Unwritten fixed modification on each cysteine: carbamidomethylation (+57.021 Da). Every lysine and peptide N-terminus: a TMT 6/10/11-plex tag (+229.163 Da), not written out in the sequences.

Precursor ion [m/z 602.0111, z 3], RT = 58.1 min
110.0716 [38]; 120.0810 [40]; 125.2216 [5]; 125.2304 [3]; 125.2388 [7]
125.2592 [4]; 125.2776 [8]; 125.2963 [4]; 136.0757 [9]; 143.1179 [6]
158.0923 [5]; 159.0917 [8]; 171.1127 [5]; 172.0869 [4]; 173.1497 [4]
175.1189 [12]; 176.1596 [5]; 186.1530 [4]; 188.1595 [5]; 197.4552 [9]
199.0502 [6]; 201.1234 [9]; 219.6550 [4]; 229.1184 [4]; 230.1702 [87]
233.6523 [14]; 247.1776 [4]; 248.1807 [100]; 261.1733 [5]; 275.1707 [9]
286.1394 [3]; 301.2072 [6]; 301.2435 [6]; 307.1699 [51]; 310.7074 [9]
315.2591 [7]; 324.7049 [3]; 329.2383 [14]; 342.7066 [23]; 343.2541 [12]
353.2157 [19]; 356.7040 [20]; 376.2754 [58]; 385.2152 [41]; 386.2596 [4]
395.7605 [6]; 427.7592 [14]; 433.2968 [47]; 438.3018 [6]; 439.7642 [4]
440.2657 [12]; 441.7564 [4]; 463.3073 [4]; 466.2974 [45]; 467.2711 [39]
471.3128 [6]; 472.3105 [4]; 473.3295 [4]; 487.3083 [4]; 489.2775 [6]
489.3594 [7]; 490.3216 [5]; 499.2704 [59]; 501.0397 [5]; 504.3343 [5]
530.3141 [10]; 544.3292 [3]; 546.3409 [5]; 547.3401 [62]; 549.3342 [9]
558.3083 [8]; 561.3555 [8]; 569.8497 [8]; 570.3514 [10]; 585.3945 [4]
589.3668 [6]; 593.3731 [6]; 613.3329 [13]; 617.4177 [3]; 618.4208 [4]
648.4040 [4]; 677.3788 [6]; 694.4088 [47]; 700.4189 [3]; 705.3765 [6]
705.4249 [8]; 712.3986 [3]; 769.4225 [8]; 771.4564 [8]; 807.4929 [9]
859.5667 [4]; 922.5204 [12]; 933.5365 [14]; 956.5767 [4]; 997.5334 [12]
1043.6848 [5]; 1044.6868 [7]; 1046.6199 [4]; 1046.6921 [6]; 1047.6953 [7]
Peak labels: H immonium (110.0716) | F immonium (120.0810) | internal GI-CO (143.1179) | internal GI (171.1127) | internal ID-CO (201.1234) | internal ID (229.1184) | whole tag (230.1702) | b(2)++ (233.6523) | internal GID (286.1394) | a(1) (301.2435) | b(3)++ (307.1699) | b(1) (329.2383) | b(4)++ (356.7040) | y(1) (376.2754) | b(5)++ (385.2152) | y(2) (433.2968) | a(2) (438.3018) | b(6)++ (441.7564) | b(2) (466.2974) | b(7)++ (499.2704) | y(3)-NH3 (530.3141) | y(3) (547.3401) | b(3)-CH4SO (549.3342) | b(3) (613.3329) | b(4)-CH4SO (648.4040) | y(4)-NH3 (677.3788) | y(4) (694.4088) | b(5)-CH4SO (705.4249) | b(4) (712.3986) | b(5) (769.4225) | y(5) (807.4929) | y(6) (922.5204) | b(7)-CH4SO (933.5365) | b(7) (997.5334) | b(8)-CH4SO (1046.6199)
Best match: VHM(ox)VGIDIFNGK
How sure: very high, 99%
Calculated mass: 1803.0119 Da
Error: -0.2 ppm
Explained intensity: 59%
Cleavages seen: 11 of 11
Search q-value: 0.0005
Protein: Eukaryotic translation initiation factor 5A (EIF5A, A0A8C4Z8T5)
Position in protein: 61-72
Protein's organism: Gadus morhua
Measured neutral mass: 1803.011 Da

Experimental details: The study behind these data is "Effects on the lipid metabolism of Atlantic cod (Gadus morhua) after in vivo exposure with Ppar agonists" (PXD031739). The sample originates from Gadus morhua. Conditions of this sample: material: liver. The proteins had been digested by trypsin. Spectra were recorded on Q Exactive using HCD fragmentation.